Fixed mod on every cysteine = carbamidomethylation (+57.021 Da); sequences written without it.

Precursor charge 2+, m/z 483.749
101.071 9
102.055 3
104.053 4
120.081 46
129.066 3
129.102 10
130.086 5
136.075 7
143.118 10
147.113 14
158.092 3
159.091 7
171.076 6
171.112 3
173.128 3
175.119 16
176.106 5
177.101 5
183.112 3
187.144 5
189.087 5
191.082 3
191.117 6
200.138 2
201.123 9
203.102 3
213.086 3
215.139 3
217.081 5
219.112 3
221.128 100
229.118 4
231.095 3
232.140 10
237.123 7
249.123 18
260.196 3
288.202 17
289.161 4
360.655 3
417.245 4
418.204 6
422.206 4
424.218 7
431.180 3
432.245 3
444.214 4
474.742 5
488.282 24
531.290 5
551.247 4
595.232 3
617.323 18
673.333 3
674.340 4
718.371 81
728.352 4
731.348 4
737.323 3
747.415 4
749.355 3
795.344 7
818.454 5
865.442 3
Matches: {"TFTEAEIR": "firm, 99%"}
Intensity explained: 61% | Backbone bonds with an ion: 7 of 7 | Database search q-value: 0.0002 | Measured neutral mass: 965.483 Da
Fragment annotation:
E immonium 102.055
F immonium 120.081
y1-NH3 158.092
y1 175.119
int. TE-CO 203.102
int. TE-H2O 213.086
a2 221.128
int. TE 231.095
b2 249.123
y2 288.202
y3 417.245
y7-H2O^2 424.218
int. TEAE 431.180
p-H2O^2 474.742
y4 488.282
y5 617.323
y6 718.371
y7 865.442

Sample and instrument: Species sampled: Marchantia polymorpha. Digestion was done with trypsin. Spectra were acquired by HCD fragmentation; the instrument was Q Exactive Plus.